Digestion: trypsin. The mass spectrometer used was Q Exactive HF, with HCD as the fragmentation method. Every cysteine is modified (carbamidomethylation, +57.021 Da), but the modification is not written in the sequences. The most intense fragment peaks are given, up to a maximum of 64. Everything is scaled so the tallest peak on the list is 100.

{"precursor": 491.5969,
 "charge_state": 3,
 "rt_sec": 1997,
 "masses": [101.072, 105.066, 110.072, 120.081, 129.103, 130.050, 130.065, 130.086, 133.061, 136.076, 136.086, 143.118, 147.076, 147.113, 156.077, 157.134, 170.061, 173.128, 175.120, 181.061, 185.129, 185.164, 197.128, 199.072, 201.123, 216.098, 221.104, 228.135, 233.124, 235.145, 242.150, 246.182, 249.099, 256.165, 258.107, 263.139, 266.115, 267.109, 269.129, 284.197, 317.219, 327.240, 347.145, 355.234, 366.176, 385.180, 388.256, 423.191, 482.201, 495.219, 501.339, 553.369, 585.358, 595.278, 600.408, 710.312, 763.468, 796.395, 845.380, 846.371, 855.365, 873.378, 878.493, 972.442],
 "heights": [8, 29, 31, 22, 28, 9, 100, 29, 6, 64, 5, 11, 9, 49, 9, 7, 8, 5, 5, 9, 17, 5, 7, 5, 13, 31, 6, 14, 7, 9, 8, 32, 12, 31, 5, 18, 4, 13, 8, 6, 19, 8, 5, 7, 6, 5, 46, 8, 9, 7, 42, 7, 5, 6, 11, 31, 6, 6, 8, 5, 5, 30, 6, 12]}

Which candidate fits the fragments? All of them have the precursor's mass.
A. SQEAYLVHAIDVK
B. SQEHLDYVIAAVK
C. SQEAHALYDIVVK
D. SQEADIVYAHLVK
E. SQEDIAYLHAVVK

Answer: B (SQEHLDYVIAAVK). Looking at matched b and y ions, we get 3 for A, 14 for B, 4 for C, 3 for D and 4 for E.

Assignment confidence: 0.99
Ions assigned: 136.076 imm. Y, 147.113 y1, 388.256 y4, 501.339 y5, 246.182 y2, 710.312 b6, 110.072 imm. H, 256.165 int. IAA, 216.098 b2, 873.378 b7, 130.086 y1-NH3, 129.103 y1-H2O, 317.219 y3, 263.139 int. YV, 185.129 int. IA, 267.109 int. EH, 249.099 int. EH-H2O, 972.442 b8, 600.408 y6, 482.201 b4, 235.145 int. YV-CO, 242.150 int. AAV, 101.072 imm. Q, 845.380 a7, 157.134 int. IA-CO, 355.234 int. VIAA, 495.219 int. EHLD, 763.468 y7, 595.278 b5, 366.176 int. HLD, 878.493 y8, 284.197 int. VIA, 199.072 b2-NH3, 258.107 int. QE, 347.145 b6-NH3^2+, 855.365 b7-H2O